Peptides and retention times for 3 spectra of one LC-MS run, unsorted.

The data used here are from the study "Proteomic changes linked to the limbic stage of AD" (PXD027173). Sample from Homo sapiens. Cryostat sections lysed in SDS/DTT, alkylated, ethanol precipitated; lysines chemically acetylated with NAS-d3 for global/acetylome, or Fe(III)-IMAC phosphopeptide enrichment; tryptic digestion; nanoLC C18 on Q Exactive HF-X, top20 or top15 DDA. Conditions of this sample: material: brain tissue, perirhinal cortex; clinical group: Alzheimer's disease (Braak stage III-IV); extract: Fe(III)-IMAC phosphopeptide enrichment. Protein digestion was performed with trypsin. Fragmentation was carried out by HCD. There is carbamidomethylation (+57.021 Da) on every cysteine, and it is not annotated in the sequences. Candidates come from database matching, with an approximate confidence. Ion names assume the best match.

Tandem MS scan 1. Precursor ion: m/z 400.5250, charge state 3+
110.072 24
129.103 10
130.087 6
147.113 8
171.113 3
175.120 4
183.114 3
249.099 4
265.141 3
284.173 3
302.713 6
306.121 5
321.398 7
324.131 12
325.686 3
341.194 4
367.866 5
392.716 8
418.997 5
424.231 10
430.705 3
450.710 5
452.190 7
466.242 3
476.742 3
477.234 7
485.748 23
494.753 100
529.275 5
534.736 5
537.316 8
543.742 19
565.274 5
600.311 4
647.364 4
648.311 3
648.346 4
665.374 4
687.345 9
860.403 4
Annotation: {"y1": 147.113, "y2": 284.173, "y3": 341.194, "y7++": 450.710, "y9++": 543.742, "b2": 171.113, "b5": 565.274, "y1-H2O": 129.103, "y1-NH3": 130.087, "y4-H3PO4": 424.231, "y5-H3PO4": 537.316, "y6-H3PO4": 665.374, "y8-H3PO4++": 466.242, "y9-H3PO4++": 494.753, "y9-H2O++": 534.736, "parent-H3PO4+++": 367.866, "internal GEH-H2O": 306.121, "internal GEH": 324.131, "internal GEHQ": 452.190, "imm H": 110.072}
Match: IGEHQLT(+79.97)GHK, probability 99%
Eluted at 19.5 min

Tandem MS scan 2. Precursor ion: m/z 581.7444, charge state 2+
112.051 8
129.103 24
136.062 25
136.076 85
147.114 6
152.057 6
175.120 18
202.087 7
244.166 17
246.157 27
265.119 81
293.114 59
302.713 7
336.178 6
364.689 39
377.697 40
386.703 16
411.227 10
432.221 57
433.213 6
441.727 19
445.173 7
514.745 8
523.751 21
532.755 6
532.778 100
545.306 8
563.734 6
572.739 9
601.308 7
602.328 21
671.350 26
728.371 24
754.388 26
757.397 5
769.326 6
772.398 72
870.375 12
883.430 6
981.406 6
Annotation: {"y1": 175.120, "y2": 246.157, "y4": 432.221, "y5": 545.306, "y6": 602.328, "y7": 769.326, "y8": 870.375, "b2": 293.114, "y7-H3PO4": 671.350, "y7-H3PO4++": 336.178, "y8-H3PO4": 772.398, "y8-H3PO4++": 386.703, "y9-H2O": 981.406, "a2": 265.119, "parent-H3PO4++": 532.755, "parent-H2O++": 572.739, "imm Y": 136.076}
Match: YETS(+79.97)GIGEAR, probability 99%
Eluted at 41.6 min

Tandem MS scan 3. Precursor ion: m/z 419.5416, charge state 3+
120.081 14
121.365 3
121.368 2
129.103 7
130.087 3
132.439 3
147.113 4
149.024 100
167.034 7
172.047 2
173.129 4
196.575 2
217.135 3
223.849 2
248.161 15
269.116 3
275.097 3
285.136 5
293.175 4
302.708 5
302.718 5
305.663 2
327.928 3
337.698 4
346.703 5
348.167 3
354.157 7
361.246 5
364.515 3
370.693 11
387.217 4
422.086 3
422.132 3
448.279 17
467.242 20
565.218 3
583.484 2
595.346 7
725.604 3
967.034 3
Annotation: {"y1": 147.113, "y2": 248.161, "y3": 361.246, "y4": 448.279, "y5": 595.346, "y6++": 346.703, "b2": 285.136, "b4": 565.218, "y1-H2O": 129.103, "y1-NH3": 130.087, "y6-H2O++": 337.698, "b3-H3PO4": 354.157, "b4-H3PO4": 467.242, "imm F": 120.081}
Match: FHS(+79.97)LPFSLTK, probability 99%
Eluted at 91.6 min